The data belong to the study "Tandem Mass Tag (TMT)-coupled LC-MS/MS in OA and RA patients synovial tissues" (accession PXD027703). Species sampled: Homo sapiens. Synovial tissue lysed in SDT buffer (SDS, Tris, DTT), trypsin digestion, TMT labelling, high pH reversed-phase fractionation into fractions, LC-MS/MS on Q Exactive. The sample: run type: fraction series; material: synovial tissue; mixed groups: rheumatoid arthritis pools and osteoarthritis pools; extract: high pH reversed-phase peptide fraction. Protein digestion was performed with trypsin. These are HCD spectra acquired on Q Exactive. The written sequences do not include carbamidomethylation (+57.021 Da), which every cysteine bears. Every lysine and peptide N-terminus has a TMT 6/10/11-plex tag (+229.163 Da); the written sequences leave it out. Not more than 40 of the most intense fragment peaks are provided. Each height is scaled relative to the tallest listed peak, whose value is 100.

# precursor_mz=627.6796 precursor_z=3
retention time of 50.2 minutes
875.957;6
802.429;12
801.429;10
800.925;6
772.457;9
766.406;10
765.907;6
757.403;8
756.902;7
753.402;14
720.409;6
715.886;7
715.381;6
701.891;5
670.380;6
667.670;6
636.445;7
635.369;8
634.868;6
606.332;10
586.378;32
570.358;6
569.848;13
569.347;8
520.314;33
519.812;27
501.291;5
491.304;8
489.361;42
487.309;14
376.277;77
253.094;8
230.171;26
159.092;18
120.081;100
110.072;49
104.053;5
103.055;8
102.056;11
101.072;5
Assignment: GSIVWQEVFDDK (99%)
Mods: only the fixed ones | Calculated mass: 1880.0086 Da | Share of listed intensity explained: 50% | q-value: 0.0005 | Protein match: Beta-hexosaminidase subunit beta (HEXB, P07686) | Organism: Homo sapiens | Observed mass: 1880.017 Da
Peak assignments: imm(Q) = 101.072; imm(E) = 102.056; imm(F) = 120.081; imm(W) = 159.092; cleaved tag = 230.171; y1 = 376.277; b3 = 487.309; y2 = 491.304; b4 = 586.378; y3 = 606.332; y4 = 753.402; b5 = 772.457